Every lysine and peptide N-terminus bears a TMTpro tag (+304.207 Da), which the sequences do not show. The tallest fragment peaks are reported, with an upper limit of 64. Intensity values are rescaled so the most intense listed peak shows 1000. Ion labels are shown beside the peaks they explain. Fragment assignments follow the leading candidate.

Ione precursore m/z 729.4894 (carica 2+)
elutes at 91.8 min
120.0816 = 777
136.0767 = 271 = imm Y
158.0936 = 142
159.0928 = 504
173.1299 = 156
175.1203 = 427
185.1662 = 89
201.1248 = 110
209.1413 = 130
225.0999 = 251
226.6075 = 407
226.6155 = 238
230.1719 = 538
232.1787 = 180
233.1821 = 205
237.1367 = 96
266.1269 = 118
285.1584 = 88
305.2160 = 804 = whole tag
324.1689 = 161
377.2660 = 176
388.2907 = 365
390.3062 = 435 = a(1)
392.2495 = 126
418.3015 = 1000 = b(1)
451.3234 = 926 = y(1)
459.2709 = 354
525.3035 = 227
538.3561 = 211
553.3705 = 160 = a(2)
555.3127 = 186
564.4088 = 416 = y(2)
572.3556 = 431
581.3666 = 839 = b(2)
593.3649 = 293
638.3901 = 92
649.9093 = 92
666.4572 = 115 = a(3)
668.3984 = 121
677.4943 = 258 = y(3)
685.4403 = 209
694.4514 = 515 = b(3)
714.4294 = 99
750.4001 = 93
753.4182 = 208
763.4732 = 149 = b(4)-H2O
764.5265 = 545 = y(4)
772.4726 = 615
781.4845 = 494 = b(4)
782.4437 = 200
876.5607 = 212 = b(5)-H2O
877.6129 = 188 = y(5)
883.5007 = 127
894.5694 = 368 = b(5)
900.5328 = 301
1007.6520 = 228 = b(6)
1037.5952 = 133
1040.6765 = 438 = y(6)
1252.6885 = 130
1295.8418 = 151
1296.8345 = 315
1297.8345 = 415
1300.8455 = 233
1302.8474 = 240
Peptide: IYISLLK
Certainty: very high
Calculated mass: 1456.9514 Da
Cleavages seen: 6 of 6
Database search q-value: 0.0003
Observed mass: 1456.964 Da

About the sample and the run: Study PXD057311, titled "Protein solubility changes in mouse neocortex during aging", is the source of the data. Sample from Mus musculus. The study examines how protein solubility changes in mouse neocortex during aging, profiling the insoluble proteome (insolubilome) as a readout of proteostasis. Neocortex tissue fractions from mice of different ages were labelled with 18-plex TMT, pooled and fractionated, so every run contains all conditions. Conditions of this sample: run type: fraction series; material: neocortex; fraction: basic pH fraction 54. Proteins were cut into peptides with trypsin. MS/MS on Orbitrap Exploris 480, fragmentation by HCD.